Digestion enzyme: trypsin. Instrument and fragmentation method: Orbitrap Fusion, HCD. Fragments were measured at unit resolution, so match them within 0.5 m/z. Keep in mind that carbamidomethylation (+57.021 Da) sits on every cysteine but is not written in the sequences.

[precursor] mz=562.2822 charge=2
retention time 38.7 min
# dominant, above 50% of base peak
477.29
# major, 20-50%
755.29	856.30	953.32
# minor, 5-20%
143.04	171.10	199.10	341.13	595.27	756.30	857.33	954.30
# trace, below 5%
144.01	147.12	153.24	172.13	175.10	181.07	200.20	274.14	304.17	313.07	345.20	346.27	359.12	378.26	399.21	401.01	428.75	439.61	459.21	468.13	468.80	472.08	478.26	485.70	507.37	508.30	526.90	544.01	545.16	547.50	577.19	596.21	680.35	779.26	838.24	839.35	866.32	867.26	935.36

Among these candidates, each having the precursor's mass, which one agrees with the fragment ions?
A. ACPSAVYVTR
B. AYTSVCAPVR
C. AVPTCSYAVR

C. How many b and y ions match? 2 for A, 3 for B and 14 for C.

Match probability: 99%
Assignments: [(143.04, "a2"), (171.10, "b2"), (175.10, "y1"), (274.14, "y2"), (341.13, "a4"), (345.20, "y3"), (378.26, "y6(2+)"), (428.75, "y7(2+)"), (477.29, "y8(2+)"), (508.30, "y4"), (595.27, "y5"), (596.21, "y5 M+1"), (755.29, "y6"), (756.30, "y6 M+1"), (779.26, "b7"), (838.24, "y7-H2O"), (856.30, "y7"), (857.33, "y7 M+1"), (953.32, "y8"), (954.30, "y8 M+1")]